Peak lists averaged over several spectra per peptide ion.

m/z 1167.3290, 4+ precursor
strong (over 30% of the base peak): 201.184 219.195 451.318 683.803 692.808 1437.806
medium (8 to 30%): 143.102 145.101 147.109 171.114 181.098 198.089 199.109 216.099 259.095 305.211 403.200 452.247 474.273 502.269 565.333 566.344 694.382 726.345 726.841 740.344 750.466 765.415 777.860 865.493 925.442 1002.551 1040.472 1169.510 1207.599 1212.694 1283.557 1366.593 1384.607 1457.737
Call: [+304.2054]-M[+15.9949]IEAC[+57.0215]DENTIGVVPTFGVTYTGNYEFPQPLHDALDK[+304.2054]
Probability: 90%
Chemical formula: C194[13C]14H317N49[15N]2O66S2
Calculated monoisotopic mass: 4665.2869 Da
Backbone bonds with an ion: 17 of 35
Peaks accounted for:
internal IG	171.114
internal PT-H2O	181.098
internal NT-H2O	198.089
internal PT	199.109
internal NT	216.099
tag ion	305.211
internal PTFG	403.200
y1	451.318
b1	452.247
internal PTFGV	502.269
b2	565.333
y2	566.344
b3	694.382
y4	750.466
b4	765.415
y5	865.493
b5	925.442
y6	1002.551
b6	1040.472
b7	1169.510
y8	1212.694
b8	1283.557
b9-H2O	1366.593
b9	1384.607
y10	1437.806
y23^2	1457.737

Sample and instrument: The origin of the sample is Escherichia coli. Fragmentation by HCD.